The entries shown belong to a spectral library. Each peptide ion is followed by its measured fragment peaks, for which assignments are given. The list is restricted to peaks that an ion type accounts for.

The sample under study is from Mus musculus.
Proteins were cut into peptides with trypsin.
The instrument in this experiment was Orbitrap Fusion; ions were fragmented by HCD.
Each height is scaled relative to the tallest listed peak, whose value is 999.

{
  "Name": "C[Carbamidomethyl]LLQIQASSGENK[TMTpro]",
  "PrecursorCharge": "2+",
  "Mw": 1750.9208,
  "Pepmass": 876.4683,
  "peaks": [[274.122,999,"b2"],[246.127,789,"a2"],[387.207,637,"b3"],[996.530,626,"y7"],[925.494,553,"y6"],[1124.589,404,"y8"],[242.150,399,"int LQ"],[838.461,320,"y5"],[515.265,313,"b4"],[751.430,274,"y4"],[1107.561,246,"y8-NH3"],[565.364,227,"y2"],[451.322,212,"y1"],[1237.669,170,"y9"],[628.350,115,"b5"],[355.236,109,"int LLQ"],[1348.702,97,"y10-NH3"],[694.402,96,"y3"],[305.216,92,"tag ion"],[1106.581,84,"y8-H2O"],[370.211,74,"int QIQ"],[498.240,61,"b4-NH3"],[214.155,59,"int LQ-CO"],[611.321,56,"b5-NH3"]]
}
Assignment confidence: 99%

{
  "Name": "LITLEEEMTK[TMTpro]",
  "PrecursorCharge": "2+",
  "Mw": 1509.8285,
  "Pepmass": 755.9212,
  "peaks": [[451.321,999,"y1"],[552.369,758,"y2"],[683.410,655,"y3"],[199.181,492,"a2"],[310.213,476,"b3-H2O"],[215.139,432,"int IT"],[227.176,426,"b2"],[941.499,424,"y5"],[812.452,416,"y4"],[328.224,385,"b3"],[1070.538,375,"y6"],[187.144,370,"int IT-CO"],[243.134,261,"int LE"],[305.215,228,"tag ion"],[344.182,176,"int TLE"],[259.093,157,"int EE"],[241.082,138,"int EE-H2O"],[1052.528,138,"y6-H2O"],[1284.669,137,"y8"],[372.177,125,"int LEE"],[473.225,111,"int TLEE"],[457.266,110,"int ITLE"],[923.485,104,"y5-H2O"],[197.129,100,"int IT-H2O"],[794.443,100,"y4-H2O"],[1183.620,89,"y7"],[388.136,88,"int EEE"],[102.055,61,"E immonium"],[423.297,54,"b4-H2O"]]
}
Assignment confidence: 99%

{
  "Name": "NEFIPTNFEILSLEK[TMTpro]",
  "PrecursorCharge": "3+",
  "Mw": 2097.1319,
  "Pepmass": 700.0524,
  "peaks": [[451.322,999,"y1"],[580.365,970,"y2"],[391.162,890,"b3"],[244.094,579,"b2"],[780.482,550,"y4"],[120.081,503,"F immonium"],[589.262,335,"int PTNFE"],[216.099,286,"a2"],[313.151,214,"int PTN"],[173.129,206,"int LS-CO"],[702.348,194,"b6"],[562.354,183,"y2-H2O"],[693.449,178,"y3"],[504.246,149,"b4"],[305.216,142,"tag ion"],[374.137,121,"b3-NH3"],[295.141,110,"int PTN-H2O"],[460.220,110,"int PTNF"],[226.083,103,"b2-H2O"],[102.055,100,"E immonium"],[373.151,94,"b3-H2O"],[201.125,89,"int LS"],[277.118,83,"int EF"],[816.394,80,"b7"],[363.168,68,"a3"],[390.207,67,"int EFI"]]
}
Assignment confidence: 99%